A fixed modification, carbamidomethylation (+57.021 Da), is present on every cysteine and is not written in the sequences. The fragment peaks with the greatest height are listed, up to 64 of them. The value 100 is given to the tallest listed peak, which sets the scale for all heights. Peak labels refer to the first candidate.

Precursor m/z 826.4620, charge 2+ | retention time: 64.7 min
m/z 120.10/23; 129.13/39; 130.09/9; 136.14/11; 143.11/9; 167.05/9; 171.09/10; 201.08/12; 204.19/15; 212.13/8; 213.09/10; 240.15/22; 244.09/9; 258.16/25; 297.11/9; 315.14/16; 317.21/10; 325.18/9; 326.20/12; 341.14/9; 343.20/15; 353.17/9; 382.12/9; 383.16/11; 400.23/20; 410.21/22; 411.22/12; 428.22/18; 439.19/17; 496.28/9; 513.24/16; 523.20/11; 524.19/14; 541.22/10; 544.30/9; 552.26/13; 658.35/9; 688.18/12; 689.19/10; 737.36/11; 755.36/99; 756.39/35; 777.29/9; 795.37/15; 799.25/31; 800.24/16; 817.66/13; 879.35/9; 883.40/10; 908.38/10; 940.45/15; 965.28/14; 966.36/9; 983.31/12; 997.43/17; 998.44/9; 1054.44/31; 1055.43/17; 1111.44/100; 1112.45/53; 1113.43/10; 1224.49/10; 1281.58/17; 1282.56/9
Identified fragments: 204.19 [y2 +GK], 317.21 [y3 +L], 544.30 [y6 +GGL], 658.35 [y8 +GG], 755.36 [y9 +P], 883.40 [y11 +GA], 940.45 [y12 +G], 997.43 [y13 +G], 1054.44 [y14 +G], 1111.44 [y15 +G], 1224.49 [y16 +I], 1281.58 [y17 +G], 171.09 [b2 +LG], 258.16 [b3 +S], 428.22 [b5 +LG], 541.22 [b6 +I], 129.13 [y1-H2O], 737.36 [y9-H2O], 240.15 [b3-H2O], 353.17 [b4-H2O], 410.21 [b5-H2O], 523.20 [b6-H2O], 879.35 [b12-H2O], 143.11 [a2], 343.20 [a4], 400.23 [a5], 513.24 [a6], 817.66 [parent-H2O++], 756.39 [y9 13C], 998.44 [y13 13C], 1055.43 [y14 13C], 1112.45 [y15 13C], 1282.56 [y17 13C]
Peptide call: LGSLGIGGGGGAPGGGGLLGK
How sure: confident, 99%
Mods: none | Share of listed intensity explained: 66% | Backbone bonds with an ion: 14 of 20 | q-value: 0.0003 | Organism: Exaiptasia diaphana | Measured neutral mass: 1650.909 Da

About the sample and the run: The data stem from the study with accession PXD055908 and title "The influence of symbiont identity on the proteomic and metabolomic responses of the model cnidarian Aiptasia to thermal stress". Source organism: Exaiptasia diaphana. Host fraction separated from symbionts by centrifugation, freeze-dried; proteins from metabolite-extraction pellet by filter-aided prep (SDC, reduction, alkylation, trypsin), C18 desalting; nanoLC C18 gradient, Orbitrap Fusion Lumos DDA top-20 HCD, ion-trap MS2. Sample details: material: host tissue fraction (symbionts removed). Protein digestion was performed with trypsin. Spectra from Orbitrap Fusion Lumos, fragmentation method HCD. Fragment tolerance: 0.5 m/z.